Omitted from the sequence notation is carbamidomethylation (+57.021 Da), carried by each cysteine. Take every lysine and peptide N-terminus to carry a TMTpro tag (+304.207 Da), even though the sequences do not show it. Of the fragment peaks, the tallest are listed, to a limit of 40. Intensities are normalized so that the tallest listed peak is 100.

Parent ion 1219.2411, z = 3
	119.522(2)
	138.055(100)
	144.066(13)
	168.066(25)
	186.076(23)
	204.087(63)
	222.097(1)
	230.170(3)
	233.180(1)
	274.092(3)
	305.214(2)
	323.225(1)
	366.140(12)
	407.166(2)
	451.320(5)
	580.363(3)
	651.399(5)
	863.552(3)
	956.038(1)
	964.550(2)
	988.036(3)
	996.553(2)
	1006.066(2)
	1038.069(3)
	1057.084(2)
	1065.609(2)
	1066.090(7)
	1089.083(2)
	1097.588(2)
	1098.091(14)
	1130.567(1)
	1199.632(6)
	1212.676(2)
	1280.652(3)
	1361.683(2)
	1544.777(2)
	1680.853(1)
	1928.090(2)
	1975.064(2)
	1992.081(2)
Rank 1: N(HexNAc5Hex4)M(ox)TLFSDLVAEK (highly likely)
Mods: an N-glycan of composition HexNAc5Hex4 on N1 and oxidation on M2
Calculated mass: 3654.6976 Da
Share of listed intensity explained: 87%
Cleavages seen: 6 of 11
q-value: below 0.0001
Precursor neutral mass: 3654.701 Da
Labelled peaks:
| m/z | ion |
|---|---|
| 138.055 | ox HexNAc fragment |
| 204.087 | ox HexNAc |
| 168.066 | ox HexNAc-2H2O |
| 186.076 | ox HexNAc-H2O |
| 1098.091 | Y1 2+ |
| 144.066 | ox HexNAc fragment |
| 366.140 | ox HexHexNAc |
| 1199.632 | Y2 2+ |
| 651.399 | y3 |
| 451.320 | y1 |
| 1280.652 | Y3 2+ |
| 580.363 | y2 |
| 863.552 | y5 |
| 996.553 | Y0 2+ |
| 1065.609 | y7 |
| 1361.683 | Y4 2+ |
| 1992.081 | Y0 |
| 1212.676 | y8 |
| 305.214 | cleaved tag |

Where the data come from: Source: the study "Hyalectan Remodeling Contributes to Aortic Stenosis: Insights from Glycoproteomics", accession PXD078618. The sample is from Homo sapiens. Proteins were subjected to digestion with trypsin. Instrument: Orbitrap Ascend (fragmentation by HCD).